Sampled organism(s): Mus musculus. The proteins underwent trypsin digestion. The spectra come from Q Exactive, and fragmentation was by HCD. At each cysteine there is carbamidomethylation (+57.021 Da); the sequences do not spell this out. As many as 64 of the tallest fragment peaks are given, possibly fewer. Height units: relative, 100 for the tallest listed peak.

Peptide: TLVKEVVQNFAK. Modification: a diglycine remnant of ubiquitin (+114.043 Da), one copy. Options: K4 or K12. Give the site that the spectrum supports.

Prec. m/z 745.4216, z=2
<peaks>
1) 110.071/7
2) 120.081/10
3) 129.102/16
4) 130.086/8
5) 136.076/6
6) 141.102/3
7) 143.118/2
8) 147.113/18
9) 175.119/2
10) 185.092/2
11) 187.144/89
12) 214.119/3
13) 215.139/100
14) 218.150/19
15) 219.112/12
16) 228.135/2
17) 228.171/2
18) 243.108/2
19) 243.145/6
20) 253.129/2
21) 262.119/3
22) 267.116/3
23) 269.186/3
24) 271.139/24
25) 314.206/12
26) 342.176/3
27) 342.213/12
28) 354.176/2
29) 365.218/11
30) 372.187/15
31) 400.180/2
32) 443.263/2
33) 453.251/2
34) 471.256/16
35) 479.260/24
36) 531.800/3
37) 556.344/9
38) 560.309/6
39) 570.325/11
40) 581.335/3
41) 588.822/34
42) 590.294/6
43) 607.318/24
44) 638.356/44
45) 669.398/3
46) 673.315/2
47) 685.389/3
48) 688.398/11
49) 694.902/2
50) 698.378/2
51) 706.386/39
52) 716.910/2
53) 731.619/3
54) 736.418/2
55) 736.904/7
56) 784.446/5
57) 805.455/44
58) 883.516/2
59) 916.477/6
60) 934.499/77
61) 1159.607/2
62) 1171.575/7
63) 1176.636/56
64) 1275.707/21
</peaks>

Modification at K4 explains y6 at 706.386, y7 at 805.455 and y8 at 934.499; modification at K12 does not. It is on K4, making the peptide TLVK(+114.04)EVVQNFAK.

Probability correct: 0.99
Annotation: b2 = 215.139; a2 = 187.144; y8 = 934.499; y9 = 1176.636; y10^2 = 638.356; y7 = 805.455; y6 = 706.386; y9^2 = 588.822; y5 = 607.318; y4 = 479.260; y10 = 1275.707; y2 = 218.150; y1 = 147.113; y1-H2O = 129.102; int(VK(+114.04)E) = 471.256; int(K(+114.04)E) = 372.187; int(VK(+114.04)) = 342.213; b3 = 314.206; int(FA) = 219.112; y3 = 365.218; int(VK(+114.04)EV) = 570.325; imm(F) = 120.081; b4 = 556.344; y1-NH3 = 130.086; prec-NH3^2 = 736.904; y5-NH3 = 590.294; int(NF) = 262.119; b5 = 685.389; int(VQN) = 342.176; b7 = 883.516; y9-NH3 = 1159.607; prec-H2O^2 = 736.418; int(K(+114.04)E-H2O) = 354.176; int(QN) = 243.108; int(VQ) = 228.135; y11^2 = 694.902